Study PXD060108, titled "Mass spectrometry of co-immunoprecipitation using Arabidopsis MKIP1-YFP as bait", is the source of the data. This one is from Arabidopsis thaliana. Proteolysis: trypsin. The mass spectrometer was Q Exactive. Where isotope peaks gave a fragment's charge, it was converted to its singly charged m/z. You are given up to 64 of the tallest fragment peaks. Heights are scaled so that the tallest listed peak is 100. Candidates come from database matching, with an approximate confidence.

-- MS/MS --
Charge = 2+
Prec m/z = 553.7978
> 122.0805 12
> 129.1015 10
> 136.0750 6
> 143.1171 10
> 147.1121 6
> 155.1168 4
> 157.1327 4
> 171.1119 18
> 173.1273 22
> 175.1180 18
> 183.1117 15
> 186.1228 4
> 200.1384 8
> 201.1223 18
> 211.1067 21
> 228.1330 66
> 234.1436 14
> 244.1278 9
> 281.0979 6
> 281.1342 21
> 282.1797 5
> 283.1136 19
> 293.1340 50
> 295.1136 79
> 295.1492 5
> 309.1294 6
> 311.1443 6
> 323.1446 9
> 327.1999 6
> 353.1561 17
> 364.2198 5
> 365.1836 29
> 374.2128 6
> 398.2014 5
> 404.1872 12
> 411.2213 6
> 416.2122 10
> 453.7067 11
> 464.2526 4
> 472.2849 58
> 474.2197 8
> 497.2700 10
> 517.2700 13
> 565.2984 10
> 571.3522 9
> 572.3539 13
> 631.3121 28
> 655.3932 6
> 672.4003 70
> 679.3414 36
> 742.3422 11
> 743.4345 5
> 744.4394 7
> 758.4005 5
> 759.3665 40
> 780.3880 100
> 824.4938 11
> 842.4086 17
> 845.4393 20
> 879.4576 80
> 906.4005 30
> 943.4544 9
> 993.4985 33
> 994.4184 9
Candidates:
1. LNVTNTVMSK (99%)
Mods: none | Formula: C46H83N13O16S | Error: +0.8 ppm | Backbone bonds with an ion: 9 of 9 | Precursor neutral mass: 1105.581 Da | Order not shown by the fragments: none
Peak identities: [(129.1015, "y1-H2O+"), (147.1121, "y1+"), (200.1384, "a2+"), (211.1067, "b2-NH3+"), (228.1330, "b2+"), (234.1436, "y2+"), (327.1999, "b3+"), (365.1836, "y3+"), (411.2213, "b4-NH3+"), (416.2122, "int(VTNT)"), (464.2526, "y4+"), (565.2984, "y5+"), (679.3414, "y6+"), (780.3880, "y7+"), (879.4576, "y8+"), (943.4544, "b9-NH3+"), (993.4985, "y9+")]